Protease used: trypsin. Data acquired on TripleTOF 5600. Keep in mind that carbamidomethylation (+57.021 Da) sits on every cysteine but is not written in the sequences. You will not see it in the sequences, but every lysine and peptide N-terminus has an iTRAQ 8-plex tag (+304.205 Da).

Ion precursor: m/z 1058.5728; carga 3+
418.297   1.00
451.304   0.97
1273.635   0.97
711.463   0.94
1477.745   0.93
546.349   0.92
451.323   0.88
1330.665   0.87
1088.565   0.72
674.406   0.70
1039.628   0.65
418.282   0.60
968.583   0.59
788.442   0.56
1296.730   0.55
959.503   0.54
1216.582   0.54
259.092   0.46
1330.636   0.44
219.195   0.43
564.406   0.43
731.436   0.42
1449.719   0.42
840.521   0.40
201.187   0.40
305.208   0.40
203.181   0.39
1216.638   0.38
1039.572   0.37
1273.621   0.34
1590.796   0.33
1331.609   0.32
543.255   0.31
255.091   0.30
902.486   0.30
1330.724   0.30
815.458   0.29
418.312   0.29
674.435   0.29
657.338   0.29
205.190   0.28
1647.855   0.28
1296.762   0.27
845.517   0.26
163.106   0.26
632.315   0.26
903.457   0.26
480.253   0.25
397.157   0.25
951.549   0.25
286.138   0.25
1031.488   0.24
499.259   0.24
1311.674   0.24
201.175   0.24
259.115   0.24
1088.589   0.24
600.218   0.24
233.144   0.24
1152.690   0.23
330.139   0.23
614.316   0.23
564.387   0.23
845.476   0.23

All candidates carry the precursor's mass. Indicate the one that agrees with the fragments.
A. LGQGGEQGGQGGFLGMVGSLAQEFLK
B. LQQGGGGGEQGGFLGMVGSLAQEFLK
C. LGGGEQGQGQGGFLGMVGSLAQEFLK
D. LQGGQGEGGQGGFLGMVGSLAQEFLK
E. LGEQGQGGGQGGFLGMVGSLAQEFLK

B fits best. b and y ions with a match: 16 for A, 23 for B, 16 for C, 19 for D and 16 for E.

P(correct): 99%
Assigned peaks: y1 +K 451.323, y2 +L 564.406, y3 +F 711.463, y4 +E 840.521, y5 +Q 968.583, y6 +A 1039.628, y7 +L 1152.690, y9 +GS 1296.762, b1 +L 418.297, b2 +Q 546.349, b3 +Q 674.406, b4 +G 731.436, b5 +G 788.442, b6 +G 845.476, b7 +G 902.486, b8 +G 959.503, b9 +E 1088.565, b10 +Q 1216.638, b11 +G 1273.635, b12 +G 1330.665, b13 +F 1477.745, b14 +L 1590.796, b15 +G 1647.855, y5-NH3 951.549